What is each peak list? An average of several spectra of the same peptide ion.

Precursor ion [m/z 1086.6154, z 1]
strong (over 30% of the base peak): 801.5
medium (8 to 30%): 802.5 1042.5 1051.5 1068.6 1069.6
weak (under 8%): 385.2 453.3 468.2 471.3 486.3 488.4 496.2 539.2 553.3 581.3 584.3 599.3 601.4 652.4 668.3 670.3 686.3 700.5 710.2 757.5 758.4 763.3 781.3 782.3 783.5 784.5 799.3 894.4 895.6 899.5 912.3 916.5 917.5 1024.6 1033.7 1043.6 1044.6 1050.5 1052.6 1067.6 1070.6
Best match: GIDTVLAELR
Chance of being right: 0.99
Modifications: none; Formula: C47H83N13O16; Calculated monoisotopic mass: 1085.6081 Da; Backbone bonds with an ion: 3 of 9; Protein: Large ribosomal subunit protein bL28 (rpmB, P0A7M2); Residues the ladder does not order: G1-I2, V5-R10
Identified fragments:
| m/z | ion |
|---|---|
| 700.5 | y6 |
| 801.5 | y7 |
| 916.5 | y8 |
| 1068.6 | p-H2O |
| 1069.6 | p-NH3 |
| 802.5 | y7 iso1 |
| 917.5 | y8 iso1 |

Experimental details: Source species: Escherichia coli. Spectra were acquired by CID fragmentation. Expect fragment mass errors of up to 0.5 m/z.